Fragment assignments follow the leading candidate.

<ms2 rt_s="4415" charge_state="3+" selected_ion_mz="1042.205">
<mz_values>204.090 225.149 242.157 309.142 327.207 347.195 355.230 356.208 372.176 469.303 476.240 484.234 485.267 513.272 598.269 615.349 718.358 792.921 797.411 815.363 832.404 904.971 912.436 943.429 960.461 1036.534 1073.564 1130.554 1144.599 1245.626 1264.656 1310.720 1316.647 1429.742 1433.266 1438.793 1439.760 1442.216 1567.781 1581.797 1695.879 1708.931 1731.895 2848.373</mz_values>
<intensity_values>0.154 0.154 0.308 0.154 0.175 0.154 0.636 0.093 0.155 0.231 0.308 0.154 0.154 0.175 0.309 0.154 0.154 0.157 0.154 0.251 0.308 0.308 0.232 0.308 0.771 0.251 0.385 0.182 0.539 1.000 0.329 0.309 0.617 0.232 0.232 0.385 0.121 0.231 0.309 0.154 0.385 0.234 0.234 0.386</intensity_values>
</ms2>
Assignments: 347.195 y3 +AEK | 476.240 y4 +E | 718.358 y6 +LE | 832.404 y7 +N | 960.461 y8 +Q | 1073.564 y9 +L | 1144.599 y10 +A | 1245.626 y11 +T | 1316.647 y12 +A | 1429.742 y13 +L | 1442.216 y25^2 | 355.230 b3 +IQL | 1310.720 b11 | 1567.781 b13 +QE | 1695.879 b14 +Q | 904.971 b15^2 +L | 815.363 y7-17 | 943.429 y8-17 | 1036.534 parent-17^3 | 372.176 internal LEE
Hits:
#1 IQLLEEELDRAQEQLATALQNLEEAEK	near certain, 99%
Modifications: none; Calculated mass: 3123.5936 Da; Bonds covered: 14 of 26; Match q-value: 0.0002; Organism: Mus musculus; Observed mass: 3123.593 Da; Stretches of unproven order: I1-Q2, L4-A11, Q12-E13, L22-E23, A25-K27

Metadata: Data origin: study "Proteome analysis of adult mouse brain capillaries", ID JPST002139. The sample analysed here came from Mus musculus. Brain capillary fractions isolated from single mouse brains and whole brain lysates; trypsin digestion with phase transfer surfactant; nanoLC on TripleTOF, information-dependent acquisition (IDA) and DIA/SWATH for quantification. Sample details: time: adult. Protease used: trypsin. Mass spectrometer: TripleTOF 5600.